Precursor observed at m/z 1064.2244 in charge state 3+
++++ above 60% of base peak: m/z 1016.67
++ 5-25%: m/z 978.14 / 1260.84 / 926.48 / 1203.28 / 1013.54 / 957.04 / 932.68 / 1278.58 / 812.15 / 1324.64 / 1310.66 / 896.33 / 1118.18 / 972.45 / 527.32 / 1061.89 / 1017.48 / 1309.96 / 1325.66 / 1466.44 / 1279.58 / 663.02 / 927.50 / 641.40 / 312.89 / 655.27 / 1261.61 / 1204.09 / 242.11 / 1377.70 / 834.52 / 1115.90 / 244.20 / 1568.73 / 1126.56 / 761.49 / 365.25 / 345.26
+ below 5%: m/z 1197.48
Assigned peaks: {"y2": 244.20, "y3": 345.26, "y6": 641.40, "y9": 926.48, "y10": 1013.54, "y11": 1126.56, "y13": 1324.64, "y13 2+": 663.02, "y16 2+": 812.15, "y18 2+": 896.33, "y23 2+": 1118.18, "y25 2+": 1203.28, "y26 2+": 1260.84, "y27 2+": 1310.66, "y30 2+": 1466.44, "y30 3+": 978.14, "b17": 1568.73, "y5-NH3": 527.32, "b3-H2O": 242.11, "y9 13C": 927.50, "y13 13C": 1325.66}
Proposed peptide: ASTPSQVN(+0.98)GITGAKSPAPSNPTLSPSTPAKTPK
Estimated confidence: favoured
Measured neutral mass: 3189.651 Da

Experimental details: The protease used was trypsin. Acquisition: HCD on Orbitrap Fusion. Expect fragment mass errors of up to 0.5 m/z.